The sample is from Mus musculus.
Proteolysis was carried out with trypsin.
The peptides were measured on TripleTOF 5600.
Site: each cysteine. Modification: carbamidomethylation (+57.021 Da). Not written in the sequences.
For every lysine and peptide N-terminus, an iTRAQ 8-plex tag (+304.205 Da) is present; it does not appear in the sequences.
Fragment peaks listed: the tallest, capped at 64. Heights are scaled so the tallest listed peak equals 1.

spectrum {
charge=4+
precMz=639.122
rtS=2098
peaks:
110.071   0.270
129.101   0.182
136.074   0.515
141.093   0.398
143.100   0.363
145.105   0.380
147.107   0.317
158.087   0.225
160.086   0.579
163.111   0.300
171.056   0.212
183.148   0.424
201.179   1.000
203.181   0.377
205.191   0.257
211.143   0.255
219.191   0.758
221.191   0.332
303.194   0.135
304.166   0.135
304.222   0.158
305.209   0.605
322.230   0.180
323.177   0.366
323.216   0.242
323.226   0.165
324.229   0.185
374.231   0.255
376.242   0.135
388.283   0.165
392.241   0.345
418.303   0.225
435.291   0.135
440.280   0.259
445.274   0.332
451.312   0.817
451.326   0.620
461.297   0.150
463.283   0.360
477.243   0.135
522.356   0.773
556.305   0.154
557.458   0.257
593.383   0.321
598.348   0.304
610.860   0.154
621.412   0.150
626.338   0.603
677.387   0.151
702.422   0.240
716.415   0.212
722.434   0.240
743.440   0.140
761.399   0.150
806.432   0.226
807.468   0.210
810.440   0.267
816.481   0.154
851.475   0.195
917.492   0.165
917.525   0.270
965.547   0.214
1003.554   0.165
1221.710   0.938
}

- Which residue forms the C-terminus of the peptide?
  Lysine, i.e. K.

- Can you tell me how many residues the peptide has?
  It contains 15 residues.

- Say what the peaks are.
    451.312 y1
  522.356 y2
  593.383 y3
  722.434 y4
  851.475 y5
  392.241 b1
  463.283 b2
  626.338 b3
  1221.710 b5
  716.415 b7++
  816.481 b9++
  445.274 b2-H2O
  807.468 b9-H2O++
  435.291 a2
  598.348 a3
  324.229 PLL internal
  136.074 immonium Y
  305.209 intact tag

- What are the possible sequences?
  SAYYKPLLSAEEAAK [secure, 99%]

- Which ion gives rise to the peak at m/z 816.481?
  The peak at m/z 816.481 is the ion b9++, which here means the first 9 residues (SAYYKPLLS), charge 2+.